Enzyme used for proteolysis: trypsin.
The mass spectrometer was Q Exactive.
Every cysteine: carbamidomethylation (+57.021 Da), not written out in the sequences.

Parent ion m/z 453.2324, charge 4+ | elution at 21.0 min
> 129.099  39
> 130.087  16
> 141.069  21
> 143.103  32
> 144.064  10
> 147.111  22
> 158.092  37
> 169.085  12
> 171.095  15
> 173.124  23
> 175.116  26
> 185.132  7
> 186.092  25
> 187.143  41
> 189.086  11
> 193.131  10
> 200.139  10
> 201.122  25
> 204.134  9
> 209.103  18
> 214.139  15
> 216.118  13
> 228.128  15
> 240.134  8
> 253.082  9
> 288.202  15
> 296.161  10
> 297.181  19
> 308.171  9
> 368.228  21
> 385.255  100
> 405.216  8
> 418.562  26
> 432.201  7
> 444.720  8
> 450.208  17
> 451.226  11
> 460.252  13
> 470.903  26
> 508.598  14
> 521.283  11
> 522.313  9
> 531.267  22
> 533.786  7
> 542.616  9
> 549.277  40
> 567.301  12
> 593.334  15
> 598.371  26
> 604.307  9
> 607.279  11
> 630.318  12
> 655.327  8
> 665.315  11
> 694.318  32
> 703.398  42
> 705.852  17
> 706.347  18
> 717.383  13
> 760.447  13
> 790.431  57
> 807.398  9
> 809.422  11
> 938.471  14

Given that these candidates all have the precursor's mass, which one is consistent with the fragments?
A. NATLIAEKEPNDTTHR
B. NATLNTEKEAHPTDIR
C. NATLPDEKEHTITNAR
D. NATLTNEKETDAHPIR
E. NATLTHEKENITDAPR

D
Matches (b and y ions) = 5 for A, 9 for B, 4 for C, 14 for D and 5 for E.

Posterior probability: 99%
Interpreted peaks: 175.12 (y(1)), 288.20 (y(2)), 385.26 (y(3)), 193.13 (y(3)^2), 522.31 (y(4)), 297.18 (y(5)^2), 809.42 (y(7)), 405.22 (y(7)^2), 938.47 (y(8)), 533.79 (y(9)^2), 655.33 (y(11)^2), 705.85 (y(12)^2), 470.90 (y(12)^3), 508.60 (y(13)^3), 368.23 (y(3)-17), 158.09 (a(2)), 706.35 (y(12)^2 M+1)
Probable second peptide in the scan: HTGPGVLSM[Oxidation]ANAGK/3 at m/z 452.56, with 147.11 (y(1)), 204.13 (y(2)), 450.21 (b(5)), 460.25 (y(5)), 549.28 (b(6)), 694.32 (y(7)), 807.40 (y(8))